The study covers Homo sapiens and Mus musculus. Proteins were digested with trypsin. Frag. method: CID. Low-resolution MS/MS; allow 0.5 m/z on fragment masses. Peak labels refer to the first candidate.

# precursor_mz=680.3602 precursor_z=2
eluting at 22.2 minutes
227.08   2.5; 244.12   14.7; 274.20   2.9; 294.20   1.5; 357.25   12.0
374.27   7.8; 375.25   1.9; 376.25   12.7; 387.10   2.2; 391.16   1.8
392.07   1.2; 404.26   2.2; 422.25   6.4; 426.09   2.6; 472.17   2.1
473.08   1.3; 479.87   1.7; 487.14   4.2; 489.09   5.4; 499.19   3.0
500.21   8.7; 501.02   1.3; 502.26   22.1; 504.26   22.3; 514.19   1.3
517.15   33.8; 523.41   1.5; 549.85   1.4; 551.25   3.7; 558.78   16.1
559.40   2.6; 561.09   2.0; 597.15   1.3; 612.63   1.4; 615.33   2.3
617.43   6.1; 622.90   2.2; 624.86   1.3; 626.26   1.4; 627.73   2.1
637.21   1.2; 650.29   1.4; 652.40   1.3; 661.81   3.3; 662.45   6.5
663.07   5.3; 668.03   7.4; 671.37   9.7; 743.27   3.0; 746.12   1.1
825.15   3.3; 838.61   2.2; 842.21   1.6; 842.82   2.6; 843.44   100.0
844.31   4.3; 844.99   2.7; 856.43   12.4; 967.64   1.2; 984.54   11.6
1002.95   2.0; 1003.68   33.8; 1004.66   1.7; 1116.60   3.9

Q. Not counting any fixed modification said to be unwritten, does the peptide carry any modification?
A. Yes, report carbamidomethylation on C4 and a TMT 6/10/11-plex tag on K9.

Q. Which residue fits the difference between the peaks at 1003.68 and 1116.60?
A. The distance between the peaks is 112.92, which fits the residue mass of leucine or isoleucine (L/I), 113.08.

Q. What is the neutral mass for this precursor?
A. Multiplying (m/z − 1.00728) by 2 gives a neutral mass of 1358.706 Da.

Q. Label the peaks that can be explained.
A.
227.08	b(2)-NH3
244.12	b(2)
357.25	b(3)
376.25	y(1)
422.25	y(5)^2
499.19	b(4)-H2O
500.21	b(4)-NH3
501.02	b(4)-NH3 13C
502.26	y(6)^2
504.26	y(2)
517.15	b(4)
558.78	y(7)^2
617.43	y(3)
622.90	y(8)^2
671.37	precursor-H2O^2
743.27	b(6)
843.44	y(5)
844.31	y(5) 13C
856.43	b(7)
984.54	b(8)
1003.68	y(6)
1004.66	y(6) 13C
1116.60	y(7)

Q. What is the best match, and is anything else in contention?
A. DQIC(+57.02)PEIQK(+229.16) [99%]

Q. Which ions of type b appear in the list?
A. b2, b3, b4, b6, b7 and b8.